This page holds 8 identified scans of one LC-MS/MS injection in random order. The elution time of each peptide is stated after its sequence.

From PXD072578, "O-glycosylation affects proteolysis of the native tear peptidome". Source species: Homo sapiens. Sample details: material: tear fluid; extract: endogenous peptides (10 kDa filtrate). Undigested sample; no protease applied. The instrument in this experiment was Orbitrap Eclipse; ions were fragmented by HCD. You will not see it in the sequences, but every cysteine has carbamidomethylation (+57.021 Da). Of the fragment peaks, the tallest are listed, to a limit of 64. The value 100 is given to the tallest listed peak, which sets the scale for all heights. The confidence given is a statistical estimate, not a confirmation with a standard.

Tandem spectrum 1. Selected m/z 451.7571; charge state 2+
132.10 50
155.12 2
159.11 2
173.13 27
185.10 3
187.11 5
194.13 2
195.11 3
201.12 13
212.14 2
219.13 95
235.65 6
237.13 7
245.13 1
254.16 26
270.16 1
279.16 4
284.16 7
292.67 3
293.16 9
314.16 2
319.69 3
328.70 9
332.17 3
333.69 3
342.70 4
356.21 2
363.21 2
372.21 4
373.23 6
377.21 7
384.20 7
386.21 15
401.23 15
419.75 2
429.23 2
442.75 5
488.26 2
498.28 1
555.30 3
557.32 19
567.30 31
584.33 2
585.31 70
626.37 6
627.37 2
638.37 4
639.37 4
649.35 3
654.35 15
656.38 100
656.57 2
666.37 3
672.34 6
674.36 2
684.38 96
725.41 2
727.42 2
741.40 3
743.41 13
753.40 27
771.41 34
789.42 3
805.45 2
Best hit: PRFPSVSL, probability 0.99
Ions assigned:
656.38,a6+
684.38,b6+
219.13,y2+
585.31,b5+
132.10,y1+
771.41,b7+
567.30,b5-H2O+
753.40,b7-H2O+
254.16,b2+
557.32,a5+
386.21,b7++
401.23,b3+
743.41,a7+
201.12,y2-H2O+
293.16,b5++
384.20,b3-NH3+
284.16,b5-H2O++
237.13,b2-NH3+
377.21,b7-H2O++
373.23,a3+
442.75,prec-H2O++
187.11,internal-SV
342.70,b6++
666.37,b6-H2O+
333.69,b6-H2O++
649.35,y6+
159.11,internal-SV-CO
488.26,internal-RFPS
805.45,y7+
245.13,internal-FP
498.28,b4+
Recorded at 62.4 min

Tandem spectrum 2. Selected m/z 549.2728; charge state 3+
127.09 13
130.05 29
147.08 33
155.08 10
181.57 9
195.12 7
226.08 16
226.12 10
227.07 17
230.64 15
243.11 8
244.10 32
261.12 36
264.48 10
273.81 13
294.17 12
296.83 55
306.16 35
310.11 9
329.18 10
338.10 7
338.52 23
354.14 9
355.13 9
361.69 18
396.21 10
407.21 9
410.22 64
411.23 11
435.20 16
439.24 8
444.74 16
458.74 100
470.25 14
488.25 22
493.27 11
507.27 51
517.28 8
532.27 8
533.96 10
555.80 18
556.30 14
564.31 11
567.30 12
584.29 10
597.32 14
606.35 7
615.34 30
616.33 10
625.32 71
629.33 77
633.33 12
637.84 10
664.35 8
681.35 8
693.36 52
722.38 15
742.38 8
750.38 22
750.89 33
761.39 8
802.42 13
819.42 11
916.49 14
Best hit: GHHRHPPPPPFQNQ, probability 0.99
Ions assigned:
458.74,b8++
629.33,b11++
625.32,b5+
410.22,b7++
693.36,b12++
507.27,b9++
261.12,y2+
147.08,y1+
750.89,b13++ isotope
244.10,y2-NH3+
130.05,y1-NH3+
488.25,b4+
750.38,b13++
361.69,b6++
555.80,b10++
722.38,b6+
470.25,b4-H2O+
916.49,b8+
597.32,a5+
294.17,internal-HR
567.30,internal-PPPFQ
819.42,b7+
584.29,internal-PPFQN
681.35,internal-PPPFQN
Recorded at 23.5 min

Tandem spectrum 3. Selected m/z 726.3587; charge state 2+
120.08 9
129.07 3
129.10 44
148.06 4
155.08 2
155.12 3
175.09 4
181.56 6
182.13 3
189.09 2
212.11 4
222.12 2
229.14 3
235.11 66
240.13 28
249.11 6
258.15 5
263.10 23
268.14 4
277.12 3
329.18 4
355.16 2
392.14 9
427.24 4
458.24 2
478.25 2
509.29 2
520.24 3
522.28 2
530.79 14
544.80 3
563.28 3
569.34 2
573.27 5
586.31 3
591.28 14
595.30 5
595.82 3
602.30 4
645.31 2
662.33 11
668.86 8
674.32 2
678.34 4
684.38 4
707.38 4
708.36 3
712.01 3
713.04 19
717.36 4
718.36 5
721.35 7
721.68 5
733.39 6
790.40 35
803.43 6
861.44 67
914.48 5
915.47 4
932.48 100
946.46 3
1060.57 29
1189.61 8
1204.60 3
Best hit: DFEKAAGARGLSTE, probability 0.99
Ions assigned:
932.48,y10+
861.44,y9+
235.11,a2+
790.40,y8+
1060.57,y11+
240.13,internal-EK-H2O
263.10,b2+
591.28,b5+
530.79,y11++
120.08,immonium F
392.14,b3+
1189.61,y12+
668.86,y13++
733.39,y7+
249.11,y2+
573.27,b5-H2O+
595.30,y12++
258.15,internal-EK
914.48,y10-H2O+
717.36,prec-H2O++
148.06,y1+
602.30,b12++
329.18,internal-EKA
586.31,y12-H2O++
129.07,internal-AG
946.46,b9+
520.24,b4+
277.12,internal-FE
563.28,a5+
522.28,y11-NH3++
645.31,y6-NH3+
189.09,internal-ST
Recorded at 35.0 min

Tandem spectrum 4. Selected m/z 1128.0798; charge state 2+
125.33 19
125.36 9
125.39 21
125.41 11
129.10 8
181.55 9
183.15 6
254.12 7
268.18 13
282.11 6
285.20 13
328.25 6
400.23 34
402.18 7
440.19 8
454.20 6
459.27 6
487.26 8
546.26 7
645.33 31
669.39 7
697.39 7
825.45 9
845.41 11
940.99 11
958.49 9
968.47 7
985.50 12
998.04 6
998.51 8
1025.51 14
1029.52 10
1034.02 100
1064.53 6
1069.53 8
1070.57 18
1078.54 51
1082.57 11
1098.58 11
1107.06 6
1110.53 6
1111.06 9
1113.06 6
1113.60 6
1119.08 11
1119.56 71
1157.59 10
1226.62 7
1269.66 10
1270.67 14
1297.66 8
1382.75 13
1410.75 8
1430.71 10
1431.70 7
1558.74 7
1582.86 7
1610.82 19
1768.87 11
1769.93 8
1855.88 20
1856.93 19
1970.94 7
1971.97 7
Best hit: KRDSPIQCIQAIAENRADAV, probability 0.99
Ions assigned:
1034.02,b18++
1119.56,prec-NH3++
400.23,b3+
645.33,y6+
1610.82,b14+
1070.57,a9+
1270.67,y12+
1025.51,b18-NH3++
1382.75,a12+
268.18,b2-NH3+
285.20,b2+
985.50,b8+
1098.58,b9+
1119.08,prec-H2O++
940.99,b16++
845.41,y8+
1768.87,y16+
1430.71,y13+
1029.52,y10+
1269.66,a11+
1157.59,y11+
825.45,b7+
958.49,y9+
1069.53,b19++
1410.75,b12+
1297.66,b11+
487.26,b4+
1558.74,y14+
1970.94,y18+
1226.62,b10+
968.47,b8-NH3+
697.39,b6+
Recorded at 57.0 min

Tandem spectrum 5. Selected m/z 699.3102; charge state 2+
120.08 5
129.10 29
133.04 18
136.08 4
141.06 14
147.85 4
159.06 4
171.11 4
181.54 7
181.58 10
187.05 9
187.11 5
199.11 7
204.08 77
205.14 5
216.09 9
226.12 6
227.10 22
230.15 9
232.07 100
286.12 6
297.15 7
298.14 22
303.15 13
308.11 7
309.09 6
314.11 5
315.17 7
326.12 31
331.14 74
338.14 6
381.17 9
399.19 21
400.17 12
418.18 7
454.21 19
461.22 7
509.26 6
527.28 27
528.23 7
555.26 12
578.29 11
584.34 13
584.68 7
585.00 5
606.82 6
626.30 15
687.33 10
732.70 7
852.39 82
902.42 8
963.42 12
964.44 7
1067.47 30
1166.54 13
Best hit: CAVSQPEATKCF, probability 0.99
Ions assigned:
232.07,b2+
852.39,y7+
204.08,a2+
331.14,b3+
326.12,y2+
1067.47,y9+
527.28,internal-PEATK
298.14,internal-PEA
227.10,internal-PE
399.19,internal-PEAT
454.21,y3+
133.04,a1+
626.30,y5+
303.15,a3+
1166.54,y10+
400.17,b4-H2O+
963.42,y8-NH3+
555.26,y4+
418.18,b4+
308.11,y2-H2O+
461.22,internal-ATKC
199.11,internal-PE-CO
528.23,b5-H2O+
315.17,internal-VSQ
226.12,internal-QP
120.08,immonium F
187.11,internal-VS
171.11,internal-AV
Recorded at 37.4 min

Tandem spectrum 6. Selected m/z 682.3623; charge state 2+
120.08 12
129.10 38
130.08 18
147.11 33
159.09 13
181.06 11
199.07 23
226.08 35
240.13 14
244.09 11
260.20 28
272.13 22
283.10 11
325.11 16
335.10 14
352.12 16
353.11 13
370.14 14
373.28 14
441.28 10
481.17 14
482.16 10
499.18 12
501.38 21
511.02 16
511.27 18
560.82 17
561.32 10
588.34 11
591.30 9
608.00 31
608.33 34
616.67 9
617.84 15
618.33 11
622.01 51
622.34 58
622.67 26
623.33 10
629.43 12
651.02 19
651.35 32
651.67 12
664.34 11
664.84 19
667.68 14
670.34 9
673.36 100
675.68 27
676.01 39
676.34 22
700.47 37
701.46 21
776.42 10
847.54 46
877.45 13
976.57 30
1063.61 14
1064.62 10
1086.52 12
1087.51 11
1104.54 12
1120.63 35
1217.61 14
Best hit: ENGSEFAQKLLK, probability 0.99
Ions assigned:
673.36,prec-H2O++
847.54,y7+
129.10,y1-H2O+
700.47,y6+
226.08,b2-H2O+
1120.63,y10+
147.11,y1+
976.57,y8+
260.20,y2+
501.38,y4+
130.08,y1-NH3+
560.82,y10++
617.84,y11++
373.28,y3+
1063.61,y9+
1217.61,b11+
370.14,b4-H2O+
120.08,immonium F
1104.54,b10+
629.43,y5+
499.18,b5-H2O+
1086.52,b10-H2O+
244.09,b2+
283.10,b3-H2O+
1087.51,b10-NH3+
441.28,internal-AQKL
Recorded at 44.5 min

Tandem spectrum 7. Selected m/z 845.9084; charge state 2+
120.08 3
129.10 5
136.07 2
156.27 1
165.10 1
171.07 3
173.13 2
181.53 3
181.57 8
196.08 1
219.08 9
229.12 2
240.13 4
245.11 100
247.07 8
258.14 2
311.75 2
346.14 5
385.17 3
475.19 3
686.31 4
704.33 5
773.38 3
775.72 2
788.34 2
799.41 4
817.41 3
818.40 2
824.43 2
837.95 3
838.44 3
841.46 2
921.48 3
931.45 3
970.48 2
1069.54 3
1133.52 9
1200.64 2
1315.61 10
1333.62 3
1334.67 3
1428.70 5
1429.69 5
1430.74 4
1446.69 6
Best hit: DMVEKTINSDISIPE, probability 0.99
Ions assigned:
245.11,y2+
1315.61,b12-H2O+
219.08,a2+
1133.52,b10+
247.07,b2+
1446.69,b13+
346.14,b3+
1429.69,b13-NH3+
1428.70,b13-H2O+
704.33,b6+
240.13,internal-EK-H2O
799.41,b7-H2O+
686.31,b6-H2O+
475.19,b4+
817.41,b7+
931.45,b8+
1333.62,b12+
970.48,y9-NH3+
258.14,internal-EK
Recorded at 60.4 min

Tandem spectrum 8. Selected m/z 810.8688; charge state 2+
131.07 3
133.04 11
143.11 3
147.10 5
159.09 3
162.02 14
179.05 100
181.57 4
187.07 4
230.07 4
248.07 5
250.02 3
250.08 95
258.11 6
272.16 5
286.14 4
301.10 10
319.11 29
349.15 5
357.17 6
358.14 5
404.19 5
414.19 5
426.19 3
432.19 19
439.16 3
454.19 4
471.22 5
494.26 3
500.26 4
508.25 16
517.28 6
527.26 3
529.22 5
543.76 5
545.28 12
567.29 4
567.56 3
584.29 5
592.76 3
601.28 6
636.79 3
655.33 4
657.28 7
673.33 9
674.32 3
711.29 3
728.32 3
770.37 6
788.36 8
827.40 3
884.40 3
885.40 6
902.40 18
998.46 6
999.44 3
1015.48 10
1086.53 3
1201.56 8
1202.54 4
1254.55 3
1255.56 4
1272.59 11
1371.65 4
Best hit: CSALLQDNIADAVAC, probability 0.99
Ions assigned:
179.05,y1+
250.08,y2+
319.11,b3+
432.19,b4+
902.40,b8+
545.28,b5+
133.04,a1+
1272.59,b12+
1015.48,b9+
301.10,b3-H2O+
673.33,b6+
788.36,b7+
1201.56,b11+
357.17,internal-LQD
998.46,b9-NH3+
517.28,a5+
258.11,internal-ADA
248.07,b2+
349.15,y3+
404.19,a4+
358.14,internal-QDN
272.16,internal-SAL
187.07,internal-AD
655.33,b6-H2O+
1371.65,b13+
286.14,internal-DAV
1255.56,b12-NH3+
884.40,b8-H2O+
1086.53,b10+
527.26,b5-H2O+
Recorded at 64.4 min